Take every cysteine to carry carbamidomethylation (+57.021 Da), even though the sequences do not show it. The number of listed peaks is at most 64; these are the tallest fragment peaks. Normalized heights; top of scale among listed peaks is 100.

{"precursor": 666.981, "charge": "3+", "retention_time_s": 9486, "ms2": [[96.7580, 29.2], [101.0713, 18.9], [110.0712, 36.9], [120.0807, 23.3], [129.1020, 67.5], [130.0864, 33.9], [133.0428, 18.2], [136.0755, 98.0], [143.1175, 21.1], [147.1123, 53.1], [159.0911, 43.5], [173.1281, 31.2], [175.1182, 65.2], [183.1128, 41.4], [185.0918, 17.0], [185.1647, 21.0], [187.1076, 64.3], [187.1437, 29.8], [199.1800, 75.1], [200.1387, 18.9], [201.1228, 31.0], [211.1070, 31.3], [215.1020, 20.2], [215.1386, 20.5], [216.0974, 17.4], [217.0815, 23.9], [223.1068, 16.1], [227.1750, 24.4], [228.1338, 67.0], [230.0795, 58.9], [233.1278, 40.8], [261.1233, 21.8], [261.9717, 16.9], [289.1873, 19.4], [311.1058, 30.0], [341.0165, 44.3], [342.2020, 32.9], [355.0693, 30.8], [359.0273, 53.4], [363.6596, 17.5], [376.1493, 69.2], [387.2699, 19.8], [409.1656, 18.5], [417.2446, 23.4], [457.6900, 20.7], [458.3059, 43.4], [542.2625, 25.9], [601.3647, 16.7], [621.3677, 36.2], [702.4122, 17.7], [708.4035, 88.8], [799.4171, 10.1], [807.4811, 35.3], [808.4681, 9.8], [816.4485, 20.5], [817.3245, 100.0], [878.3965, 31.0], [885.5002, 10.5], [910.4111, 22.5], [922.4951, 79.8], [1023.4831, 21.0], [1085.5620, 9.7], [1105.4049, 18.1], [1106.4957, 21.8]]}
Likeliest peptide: RPSSNCDPYDVSYAIVR (confidence 99%)
PTMs: only the fixed ones
Chemical formula: C85H131N25O29S
Calculated monoisotopic mass: 1997.9265 Da
Intensity explained: 33%
Protein match: Glutamine synthetase (TRIADDRAFT_49883, B3RP27)
Interpreted peaks: 133.0428 is imm(C(cam)), 136.0755 is imm(Y), 175.1182 is y1+, 376.1493 is int DPY, 387.2699 is y3+, 409.1656 is b7++, 457.6900 is b8++, 458.3059 is y4+, 542.2625 is b5+, 621.3677 is y5+, 708.4035 is y6+, 807.4811 is y7+, 817.3245 is b7+, 922.4951 is y8+, 1085.5620 is y9+

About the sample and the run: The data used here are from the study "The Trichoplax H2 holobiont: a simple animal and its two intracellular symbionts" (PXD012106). Organism of origin: Trichoplax sp. H2. Conditions of this sample: material: whole animals. Protease for the digest: trypsin. The mass spectrometer used was Q Exactive, with HCD as the fragmentation method.